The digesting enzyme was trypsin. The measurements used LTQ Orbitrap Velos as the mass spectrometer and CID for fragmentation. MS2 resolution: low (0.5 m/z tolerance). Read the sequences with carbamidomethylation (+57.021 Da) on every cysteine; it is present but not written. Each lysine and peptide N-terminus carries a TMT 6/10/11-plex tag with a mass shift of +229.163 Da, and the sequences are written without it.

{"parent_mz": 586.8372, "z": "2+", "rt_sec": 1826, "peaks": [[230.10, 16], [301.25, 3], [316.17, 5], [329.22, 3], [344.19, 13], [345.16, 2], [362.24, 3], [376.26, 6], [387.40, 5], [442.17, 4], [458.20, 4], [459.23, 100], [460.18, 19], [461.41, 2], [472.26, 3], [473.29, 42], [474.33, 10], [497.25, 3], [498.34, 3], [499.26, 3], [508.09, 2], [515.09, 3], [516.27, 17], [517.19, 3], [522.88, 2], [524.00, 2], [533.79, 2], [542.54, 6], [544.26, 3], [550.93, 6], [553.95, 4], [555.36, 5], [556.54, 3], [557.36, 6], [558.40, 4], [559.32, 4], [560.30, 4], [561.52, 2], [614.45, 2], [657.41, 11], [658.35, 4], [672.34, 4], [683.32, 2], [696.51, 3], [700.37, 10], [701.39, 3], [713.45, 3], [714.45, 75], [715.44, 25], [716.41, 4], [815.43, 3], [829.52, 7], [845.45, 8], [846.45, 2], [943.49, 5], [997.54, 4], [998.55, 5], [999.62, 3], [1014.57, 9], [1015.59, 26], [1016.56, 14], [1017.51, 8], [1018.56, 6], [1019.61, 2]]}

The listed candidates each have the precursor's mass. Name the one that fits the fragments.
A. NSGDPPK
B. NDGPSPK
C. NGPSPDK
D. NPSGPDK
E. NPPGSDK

B fits best. Matching b and y ions: 5 for A, 11 for B, 4 for C, 3 for D and 3 for E.

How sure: high
Peak assignments: y1 376.26, y2 473.29, y3 560.30, y4 657.41, y4++ 329.22, y5 714.45, y6 829.52, b1 344.19, b2 459.23, b3 516.27, b5 700.37, y5-H2O 696.51, b2-NH3 442.17, b3-NH3 499.26, b5-NH3 683.32, a1 316.17, a5 672.34, b2 isotope 460.18, y2 isotope 474.33, b3 isotope 517.19, y4 isotope 658.35, b5 isotope 701.39, y5 isotope 715.44